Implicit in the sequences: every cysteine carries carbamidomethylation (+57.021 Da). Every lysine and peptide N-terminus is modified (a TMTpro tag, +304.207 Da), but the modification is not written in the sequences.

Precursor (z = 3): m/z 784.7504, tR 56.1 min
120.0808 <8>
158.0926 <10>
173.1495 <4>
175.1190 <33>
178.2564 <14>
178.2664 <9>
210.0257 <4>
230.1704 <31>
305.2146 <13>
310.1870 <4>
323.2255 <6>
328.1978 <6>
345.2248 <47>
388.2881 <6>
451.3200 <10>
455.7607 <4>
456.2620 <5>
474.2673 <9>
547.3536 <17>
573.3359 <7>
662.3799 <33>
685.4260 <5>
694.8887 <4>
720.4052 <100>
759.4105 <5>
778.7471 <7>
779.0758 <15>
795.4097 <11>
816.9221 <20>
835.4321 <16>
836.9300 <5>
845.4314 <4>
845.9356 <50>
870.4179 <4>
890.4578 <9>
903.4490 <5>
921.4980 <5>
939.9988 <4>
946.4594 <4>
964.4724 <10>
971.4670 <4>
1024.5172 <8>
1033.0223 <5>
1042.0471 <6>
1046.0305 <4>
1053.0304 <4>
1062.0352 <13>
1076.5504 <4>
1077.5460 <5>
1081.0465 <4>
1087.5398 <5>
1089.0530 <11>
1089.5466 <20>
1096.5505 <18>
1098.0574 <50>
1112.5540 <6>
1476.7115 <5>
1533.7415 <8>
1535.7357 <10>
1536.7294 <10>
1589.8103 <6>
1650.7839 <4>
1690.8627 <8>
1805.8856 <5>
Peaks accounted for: 175.1190 [y1 +R], 345.2248 [y3 +GL], 474.2673 [y4 +E], 573.3359 [y5 +V], 720.4052 [y6 +F], 835.4321 [y7 +D], 964.4724 [y8 +E], 694.8887 [b7(2+)], 759.4105 [b8(2+) +E], 816.9221 [b9(2+) +D], 890.4578 [b10(2+) +F], 939.9988 [b11(2+) +V], 1033.0223 [b13(2+) +EG], 158.0926 [y1-NH3], 328.1978 [y3-NH3], 946.4594 [y8-H2O], 1024.5172 [b13-NH3(2+)], 1081.0465 [b14-NH3(2+)], 778.7471 [precursor-H2O(3+)], 779.0758 [precursor-NH3(3+)], 120.0808 [imm. F], 305.2146 [whole tag]
Proposed peptide: NKDTGTYEDFVEGLR
P(correct): 99%
Modified residues: only the fixed ones
Molecular formula: C91[13C]14H164N22[15N]4O34
Matched intensity: 44%
Taxon: Mus musculus
Residues the ladder does not order: N1-Y7

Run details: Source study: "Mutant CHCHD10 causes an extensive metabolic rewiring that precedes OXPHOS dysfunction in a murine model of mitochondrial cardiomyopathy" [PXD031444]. This sample is of Mus musculus origin. Experimental condition: material: heart. Protease used: trypsin. The instrument was Orbitrap Fusion Lumos, and the fragmentation method was HCD.